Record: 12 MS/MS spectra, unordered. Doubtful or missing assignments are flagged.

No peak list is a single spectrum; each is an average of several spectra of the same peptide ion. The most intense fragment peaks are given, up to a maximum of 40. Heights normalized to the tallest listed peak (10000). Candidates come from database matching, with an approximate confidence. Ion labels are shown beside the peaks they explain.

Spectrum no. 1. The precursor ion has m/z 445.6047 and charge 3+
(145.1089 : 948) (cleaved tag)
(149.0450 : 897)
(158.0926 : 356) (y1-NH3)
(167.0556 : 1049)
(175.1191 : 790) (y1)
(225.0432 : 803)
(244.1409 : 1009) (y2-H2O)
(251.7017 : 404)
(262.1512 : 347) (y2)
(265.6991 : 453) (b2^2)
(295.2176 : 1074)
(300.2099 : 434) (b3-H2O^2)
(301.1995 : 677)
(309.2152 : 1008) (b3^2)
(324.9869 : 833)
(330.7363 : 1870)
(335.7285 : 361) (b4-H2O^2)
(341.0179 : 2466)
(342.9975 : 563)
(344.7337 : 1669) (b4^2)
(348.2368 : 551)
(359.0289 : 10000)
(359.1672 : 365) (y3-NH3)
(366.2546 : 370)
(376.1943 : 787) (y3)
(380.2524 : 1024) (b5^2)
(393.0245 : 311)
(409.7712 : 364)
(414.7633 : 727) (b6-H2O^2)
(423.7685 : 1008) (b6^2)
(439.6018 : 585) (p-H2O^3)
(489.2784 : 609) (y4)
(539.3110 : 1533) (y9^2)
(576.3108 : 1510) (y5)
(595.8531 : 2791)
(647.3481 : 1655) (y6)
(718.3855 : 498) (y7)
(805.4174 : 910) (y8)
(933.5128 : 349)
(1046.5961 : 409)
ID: [iTRAQ4plex]-LK[iTRAQ4plex]SAASLNSR (prob. 0.99)

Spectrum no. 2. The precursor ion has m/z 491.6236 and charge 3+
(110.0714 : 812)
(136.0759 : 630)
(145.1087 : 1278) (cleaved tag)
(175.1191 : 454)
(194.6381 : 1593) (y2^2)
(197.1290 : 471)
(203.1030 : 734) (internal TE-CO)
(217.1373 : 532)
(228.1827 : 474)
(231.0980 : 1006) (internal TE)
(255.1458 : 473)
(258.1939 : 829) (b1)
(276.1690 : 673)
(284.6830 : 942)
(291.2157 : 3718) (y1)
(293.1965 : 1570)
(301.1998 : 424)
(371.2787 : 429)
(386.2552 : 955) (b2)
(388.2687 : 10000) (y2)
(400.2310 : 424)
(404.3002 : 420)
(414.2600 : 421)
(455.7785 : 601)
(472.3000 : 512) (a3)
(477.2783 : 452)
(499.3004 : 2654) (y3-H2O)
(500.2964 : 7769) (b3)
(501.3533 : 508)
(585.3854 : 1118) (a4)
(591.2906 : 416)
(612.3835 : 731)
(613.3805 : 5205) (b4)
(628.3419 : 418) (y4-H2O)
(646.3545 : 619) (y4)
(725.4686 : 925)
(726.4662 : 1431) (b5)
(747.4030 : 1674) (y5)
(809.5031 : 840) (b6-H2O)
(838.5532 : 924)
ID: [iTRAQ4plex]-IQNILTEEPK[iTRAQ4plex] (prob. 0.99)

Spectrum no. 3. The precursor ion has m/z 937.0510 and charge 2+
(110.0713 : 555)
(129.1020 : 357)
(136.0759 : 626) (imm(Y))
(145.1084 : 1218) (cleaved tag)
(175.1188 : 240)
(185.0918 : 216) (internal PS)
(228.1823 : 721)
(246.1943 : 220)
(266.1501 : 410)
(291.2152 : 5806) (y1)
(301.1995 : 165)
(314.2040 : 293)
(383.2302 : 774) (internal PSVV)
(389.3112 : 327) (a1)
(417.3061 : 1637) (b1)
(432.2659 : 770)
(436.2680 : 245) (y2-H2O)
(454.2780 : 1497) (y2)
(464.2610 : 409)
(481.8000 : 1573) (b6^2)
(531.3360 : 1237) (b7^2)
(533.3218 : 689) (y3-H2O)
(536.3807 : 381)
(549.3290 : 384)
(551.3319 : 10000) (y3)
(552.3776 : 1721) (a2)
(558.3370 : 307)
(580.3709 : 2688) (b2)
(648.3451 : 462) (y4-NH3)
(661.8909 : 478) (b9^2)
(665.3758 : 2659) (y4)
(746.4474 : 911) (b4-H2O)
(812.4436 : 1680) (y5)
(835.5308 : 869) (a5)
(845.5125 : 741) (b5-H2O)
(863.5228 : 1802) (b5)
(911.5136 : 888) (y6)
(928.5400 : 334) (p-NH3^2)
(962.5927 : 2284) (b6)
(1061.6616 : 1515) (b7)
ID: [iTRAQ4plex]-K[iTRAQ4plex]YPSVVVFNPYK[iTRAQ4plex] (prob. 0.99)

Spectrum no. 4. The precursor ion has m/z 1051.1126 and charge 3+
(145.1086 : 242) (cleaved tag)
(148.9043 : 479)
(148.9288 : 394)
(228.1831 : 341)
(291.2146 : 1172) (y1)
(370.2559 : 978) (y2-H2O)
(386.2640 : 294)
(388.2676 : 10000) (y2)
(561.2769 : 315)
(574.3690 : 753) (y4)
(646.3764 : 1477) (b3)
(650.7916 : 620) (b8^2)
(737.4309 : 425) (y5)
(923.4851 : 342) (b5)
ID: [iTRAQ4plex]-K[iTRAQ4plex]NDNYM[Oxidation]DDNM[Oxidation]S[Phospho]IDDNDNYSVPK[iTRAQ4plex] (prob. 0.85)

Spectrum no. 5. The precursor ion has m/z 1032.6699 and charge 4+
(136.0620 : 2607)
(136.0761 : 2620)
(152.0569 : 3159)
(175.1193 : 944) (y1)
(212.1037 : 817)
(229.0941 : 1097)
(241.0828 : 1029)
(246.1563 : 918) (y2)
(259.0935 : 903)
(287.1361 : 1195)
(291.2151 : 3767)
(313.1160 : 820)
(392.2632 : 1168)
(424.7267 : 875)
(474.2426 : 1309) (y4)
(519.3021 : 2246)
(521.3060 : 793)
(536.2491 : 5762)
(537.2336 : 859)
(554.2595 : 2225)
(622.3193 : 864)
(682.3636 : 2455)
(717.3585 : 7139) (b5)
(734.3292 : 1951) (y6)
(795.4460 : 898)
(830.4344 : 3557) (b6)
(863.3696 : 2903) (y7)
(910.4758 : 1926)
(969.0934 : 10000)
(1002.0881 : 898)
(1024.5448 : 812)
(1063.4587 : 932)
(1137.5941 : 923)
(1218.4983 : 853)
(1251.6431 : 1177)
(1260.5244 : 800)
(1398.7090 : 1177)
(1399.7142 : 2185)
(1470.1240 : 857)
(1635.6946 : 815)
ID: [iTRAQ4plex]-INETDIFDDDGQNGVEFLDDES[Phospho]DEEAQEEMNNAR (prob. 0.60)

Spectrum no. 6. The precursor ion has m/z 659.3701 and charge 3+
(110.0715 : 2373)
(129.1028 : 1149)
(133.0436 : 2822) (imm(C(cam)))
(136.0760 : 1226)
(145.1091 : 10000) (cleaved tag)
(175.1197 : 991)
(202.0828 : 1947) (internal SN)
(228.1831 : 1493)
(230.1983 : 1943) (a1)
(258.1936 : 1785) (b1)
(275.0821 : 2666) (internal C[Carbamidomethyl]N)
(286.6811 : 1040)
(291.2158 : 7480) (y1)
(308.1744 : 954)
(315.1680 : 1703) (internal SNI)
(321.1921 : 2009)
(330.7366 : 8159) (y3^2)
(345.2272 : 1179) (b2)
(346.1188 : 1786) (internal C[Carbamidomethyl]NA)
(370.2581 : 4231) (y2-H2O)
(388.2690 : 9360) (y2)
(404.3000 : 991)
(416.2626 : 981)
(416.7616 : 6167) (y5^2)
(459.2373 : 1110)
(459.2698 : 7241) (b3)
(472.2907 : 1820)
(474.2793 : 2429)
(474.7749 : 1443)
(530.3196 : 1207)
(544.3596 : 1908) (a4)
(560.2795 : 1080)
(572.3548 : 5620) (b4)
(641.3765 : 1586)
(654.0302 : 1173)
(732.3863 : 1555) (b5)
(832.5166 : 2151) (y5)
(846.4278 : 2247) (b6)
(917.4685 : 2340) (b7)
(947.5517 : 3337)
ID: [iTRAQ4plex]-ISNIC[Carbamidomethyl]NAINGDK[iTRAQ4plex]PK[iTRAQ4plex] (prob. 0.99)

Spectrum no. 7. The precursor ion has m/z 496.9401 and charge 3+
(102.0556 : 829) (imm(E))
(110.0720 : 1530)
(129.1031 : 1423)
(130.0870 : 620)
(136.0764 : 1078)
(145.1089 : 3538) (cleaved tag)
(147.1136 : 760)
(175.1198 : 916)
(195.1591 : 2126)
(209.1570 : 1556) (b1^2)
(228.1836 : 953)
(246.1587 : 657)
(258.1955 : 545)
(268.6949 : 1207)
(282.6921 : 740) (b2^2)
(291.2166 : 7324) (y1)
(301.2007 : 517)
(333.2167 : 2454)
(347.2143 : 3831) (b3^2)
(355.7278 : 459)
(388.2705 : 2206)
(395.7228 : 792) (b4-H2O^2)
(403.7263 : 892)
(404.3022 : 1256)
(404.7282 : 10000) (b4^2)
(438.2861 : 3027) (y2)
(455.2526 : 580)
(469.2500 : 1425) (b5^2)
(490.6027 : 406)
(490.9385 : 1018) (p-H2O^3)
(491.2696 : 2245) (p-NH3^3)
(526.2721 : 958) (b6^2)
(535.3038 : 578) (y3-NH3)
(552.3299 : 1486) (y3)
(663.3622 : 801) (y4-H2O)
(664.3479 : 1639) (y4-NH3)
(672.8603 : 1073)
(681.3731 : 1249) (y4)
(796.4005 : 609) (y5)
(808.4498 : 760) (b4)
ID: [iTRAQ4plex]-K[iTRAQ4plex]FEDENFK[iTRAQ4plex] (prob. 0.99)

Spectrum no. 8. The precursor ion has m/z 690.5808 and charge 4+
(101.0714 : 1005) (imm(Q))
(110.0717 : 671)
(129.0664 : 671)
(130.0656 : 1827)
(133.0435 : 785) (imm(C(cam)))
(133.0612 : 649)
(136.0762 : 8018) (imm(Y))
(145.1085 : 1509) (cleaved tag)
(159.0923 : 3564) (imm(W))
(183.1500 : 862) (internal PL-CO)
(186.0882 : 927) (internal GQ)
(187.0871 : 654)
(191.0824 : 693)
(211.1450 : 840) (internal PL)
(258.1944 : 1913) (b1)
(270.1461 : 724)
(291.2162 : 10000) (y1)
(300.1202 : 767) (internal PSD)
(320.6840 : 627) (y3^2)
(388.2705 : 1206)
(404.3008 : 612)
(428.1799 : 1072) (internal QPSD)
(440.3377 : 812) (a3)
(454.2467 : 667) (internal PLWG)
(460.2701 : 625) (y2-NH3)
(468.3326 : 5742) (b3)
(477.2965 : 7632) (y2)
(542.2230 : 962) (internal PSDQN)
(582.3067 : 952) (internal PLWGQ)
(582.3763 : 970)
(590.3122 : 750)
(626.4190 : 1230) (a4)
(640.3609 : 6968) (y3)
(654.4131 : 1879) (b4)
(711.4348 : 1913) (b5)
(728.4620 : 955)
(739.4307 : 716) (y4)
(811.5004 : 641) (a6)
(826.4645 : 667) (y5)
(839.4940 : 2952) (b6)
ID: [iTRAQ4plex]-LPLWGQPSDQNC[Carbamidomethyl]YDDSVYWK[iTRAQ4plex] (prob. 0.99)

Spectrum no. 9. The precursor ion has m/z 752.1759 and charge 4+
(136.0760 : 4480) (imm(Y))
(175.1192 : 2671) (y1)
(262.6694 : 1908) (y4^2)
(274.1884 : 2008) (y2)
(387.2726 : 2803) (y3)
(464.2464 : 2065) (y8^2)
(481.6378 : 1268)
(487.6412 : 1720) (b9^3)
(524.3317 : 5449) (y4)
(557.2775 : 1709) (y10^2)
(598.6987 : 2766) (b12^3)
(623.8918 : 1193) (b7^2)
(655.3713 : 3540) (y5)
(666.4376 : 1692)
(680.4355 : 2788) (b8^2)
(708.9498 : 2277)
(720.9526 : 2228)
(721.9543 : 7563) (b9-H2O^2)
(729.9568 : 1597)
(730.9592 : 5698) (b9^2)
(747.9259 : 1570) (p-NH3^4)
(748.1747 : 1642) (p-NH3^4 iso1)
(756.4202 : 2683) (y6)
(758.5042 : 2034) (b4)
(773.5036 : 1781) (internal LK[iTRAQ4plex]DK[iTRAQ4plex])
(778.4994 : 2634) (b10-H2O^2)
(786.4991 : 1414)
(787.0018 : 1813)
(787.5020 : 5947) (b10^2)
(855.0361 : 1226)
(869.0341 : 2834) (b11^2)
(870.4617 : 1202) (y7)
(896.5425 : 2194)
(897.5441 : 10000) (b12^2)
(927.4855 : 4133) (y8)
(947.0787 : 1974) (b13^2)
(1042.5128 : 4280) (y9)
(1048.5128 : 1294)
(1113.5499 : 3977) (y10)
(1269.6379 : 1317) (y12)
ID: [iTRAQ4plex]-ILK[iTRAQ4plex]DK[iTRAQ4plex]ESLTLYGVADGNTMHLVR (prob. 0.99)

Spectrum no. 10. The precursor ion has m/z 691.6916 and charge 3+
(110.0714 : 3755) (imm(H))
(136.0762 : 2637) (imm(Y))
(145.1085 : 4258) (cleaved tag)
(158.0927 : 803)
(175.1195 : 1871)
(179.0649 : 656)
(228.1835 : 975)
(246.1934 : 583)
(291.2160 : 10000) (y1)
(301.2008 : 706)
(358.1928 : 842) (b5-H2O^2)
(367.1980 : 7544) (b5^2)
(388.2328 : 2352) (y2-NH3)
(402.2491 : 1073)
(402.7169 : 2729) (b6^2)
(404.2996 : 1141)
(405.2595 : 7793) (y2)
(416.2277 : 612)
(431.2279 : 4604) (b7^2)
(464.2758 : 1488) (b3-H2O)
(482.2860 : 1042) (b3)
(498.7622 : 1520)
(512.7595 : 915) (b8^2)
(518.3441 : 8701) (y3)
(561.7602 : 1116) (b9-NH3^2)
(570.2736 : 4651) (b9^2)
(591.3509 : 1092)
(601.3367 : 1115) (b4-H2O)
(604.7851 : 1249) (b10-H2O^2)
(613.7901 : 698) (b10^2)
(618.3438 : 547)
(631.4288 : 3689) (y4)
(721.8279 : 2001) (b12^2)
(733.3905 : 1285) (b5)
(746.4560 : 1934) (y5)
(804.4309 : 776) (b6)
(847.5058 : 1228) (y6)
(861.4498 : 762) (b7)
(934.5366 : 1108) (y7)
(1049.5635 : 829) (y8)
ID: [iTRAQ4plex]-HLSHNAGYDSTDILNK[iTRAQ4plex] (prob. 0.99)

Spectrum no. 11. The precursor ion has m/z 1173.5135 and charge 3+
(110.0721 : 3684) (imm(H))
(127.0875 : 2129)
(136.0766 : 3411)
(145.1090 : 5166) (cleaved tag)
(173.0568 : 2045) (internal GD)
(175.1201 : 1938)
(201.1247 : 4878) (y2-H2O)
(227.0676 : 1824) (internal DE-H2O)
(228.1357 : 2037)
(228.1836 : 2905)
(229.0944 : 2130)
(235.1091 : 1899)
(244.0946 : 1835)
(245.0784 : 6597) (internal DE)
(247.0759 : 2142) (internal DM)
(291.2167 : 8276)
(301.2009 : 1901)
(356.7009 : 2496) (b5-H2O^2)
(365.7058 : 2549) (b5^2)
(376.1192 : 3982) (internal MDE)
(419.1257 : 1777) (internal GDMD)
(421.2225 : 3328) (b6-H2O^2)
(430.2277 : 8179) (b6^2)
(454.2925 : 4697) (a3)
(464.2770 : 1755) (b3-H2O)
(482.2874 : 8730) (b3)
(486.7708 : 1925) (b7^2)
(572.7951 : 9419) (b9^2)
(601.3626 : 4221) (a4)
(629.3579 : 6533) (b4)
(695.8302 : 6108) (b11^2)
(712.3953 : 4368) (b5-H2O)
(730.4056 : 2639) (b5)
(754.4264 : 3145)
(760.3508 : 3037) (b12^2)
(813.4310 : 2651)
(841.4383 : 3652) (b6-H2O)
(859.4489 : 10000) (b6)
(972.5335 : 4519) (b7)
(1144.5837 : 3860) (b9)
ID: [iTRAQ4plex]-ISHFTEIGDMDEMEDFS[Phospho]NFK[iTRAQ4plex]NSIEDIS (prob. 0.80); else [iTRAQ4plex]-ISHFTEIGDMDEMEDFSNFK[iTRAQ4plex]NS[Phospho]IEDIS (prob. 0.10)
Same sequence; the site is what is uncertain.

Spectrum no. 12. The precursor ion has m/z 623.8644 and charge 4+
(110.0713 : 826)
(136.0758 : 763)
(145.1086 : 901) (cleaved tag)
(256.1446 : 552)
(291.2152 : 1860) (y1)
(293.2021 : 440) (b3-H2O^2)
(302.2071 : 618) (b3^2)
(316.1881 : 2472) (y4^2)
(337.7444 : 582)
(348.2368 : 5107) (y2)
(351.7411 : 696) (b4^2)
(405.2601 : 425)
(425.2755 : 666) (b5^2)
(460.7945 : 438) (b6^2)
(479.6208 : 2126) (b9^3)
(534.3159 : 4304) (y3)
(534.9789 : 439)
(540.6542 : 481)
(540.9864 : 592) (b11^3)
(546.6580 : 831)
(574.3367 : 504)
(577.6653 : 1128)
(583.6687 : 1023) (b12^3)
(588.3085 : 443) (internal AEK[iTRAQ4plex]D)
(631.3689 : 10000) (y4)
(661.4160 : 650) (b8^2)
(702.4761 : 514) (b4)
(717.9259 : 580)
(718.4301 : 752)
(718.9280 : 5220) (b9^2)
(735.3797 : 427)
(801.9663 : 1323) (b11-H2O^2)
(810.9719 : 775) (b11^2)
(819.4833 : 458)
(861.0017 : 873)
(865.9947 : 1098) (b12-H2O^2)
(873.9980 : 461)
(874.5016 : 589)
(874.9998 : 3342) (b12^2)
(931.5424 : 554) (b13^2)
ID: [iTRAQ4plex]-K[iTRAQ4plex]VSVFAEK[iTRAQ4plex]DPSQIPWGK[iTRAQ4plex] (prob. 0.99)

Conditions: Organism: Plasmodium falciparum. Fragmented using HCD.